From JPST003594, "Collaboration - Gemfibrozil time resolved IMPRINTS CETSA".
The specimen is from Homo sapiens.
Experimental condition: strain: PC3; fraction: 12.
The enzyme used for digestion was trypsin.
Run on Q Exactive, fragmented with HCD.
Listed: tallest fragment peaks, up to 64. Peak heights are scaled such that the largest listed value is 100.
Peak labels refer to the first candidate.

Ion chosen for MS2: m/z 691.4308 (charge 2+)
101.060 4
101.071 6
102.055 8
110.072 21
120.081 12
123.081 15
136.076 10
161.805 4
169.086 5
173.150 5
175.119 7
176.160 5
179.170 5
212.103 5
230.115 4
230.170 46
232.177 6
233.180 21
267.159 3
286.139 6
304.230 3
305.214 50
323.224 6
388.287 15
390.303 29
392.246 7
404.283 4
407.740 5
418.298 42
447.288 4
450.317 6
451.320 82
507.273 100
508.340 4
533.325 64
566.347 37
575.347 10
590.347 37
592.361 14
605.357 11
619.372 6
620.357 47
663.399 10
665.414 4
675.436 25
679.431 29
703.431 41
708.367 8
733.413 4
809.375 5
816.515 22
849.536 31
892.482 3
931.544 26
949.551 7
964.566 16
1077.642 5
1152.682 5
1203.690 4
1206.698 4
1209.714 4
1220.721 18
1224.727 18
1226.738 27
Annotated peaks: 451.320 = y1 +K[+304.2071], 566.347 = y2 +D, 679.431 = y3 +I, 849.536 = y5 +GI, 964.566 = y6 +D, 418.298 = b1 +[+304.2071]-I, 533.325 = b2 +D, 590.347 = b3 +G, 703.431 = b4 +I, 816.515 = b5 +I, 931.544 = b6 +D, 390.303 = a1, 675.436 = a4, 286.139 = int(DGI), 305.214 = tag ion
What it could be:
1. [+304.2071]-IDGIIDK[+304.2071] (confidence 90%)
2. [+304.2071]-LDGILDK[+304.2071] (confidence 10%)
Leucine and isoleucine cannot be told apart here.
Modified residues: a TMTpro tag on the N-terminus and a TMTpro tag on K7 | Precursor error: -0.2 ppm | Share of listed intensity explained: 49% | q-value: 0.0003